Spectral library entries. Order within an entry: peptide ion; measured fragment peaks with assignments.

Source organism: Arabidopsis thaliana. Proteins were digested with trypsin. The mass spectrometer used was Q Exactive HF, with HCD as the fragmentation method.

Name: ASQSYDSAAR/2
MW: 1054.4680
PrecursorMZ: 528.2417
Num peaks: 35
83.0611 7
84.0451 35 immonium Q-17
84.0815 6
101.0715 94 immonium Q
104.9704 4
105.0668 9
113.0716 5
121.8632 4
129.0658 4
129.1023 8
131.0818 21 a2
136.0760 46 immonium Y
141.0656 6 b2-18
158.0927 15 y1-17
159.0770 14 b2
170.0937 4
171.0770 5
175.1196 27 y1
177.3927 4
180.0767 6
181.0602 5
188.1041 4 internal SQ-28
198.0881 14 internal SQ-18
199.0704 6
216.0989 16 internal SQ
229.1299 7 y2-17
302.1757 18
317.1931 6 y3
404.2253 100 y4
440.1993 5 y8-18^2
473.2446 5
502.2275 15 y5-17
519.2540 77 y5
682.3133 40 y6
769.3502 33 y7
P(correct): 99%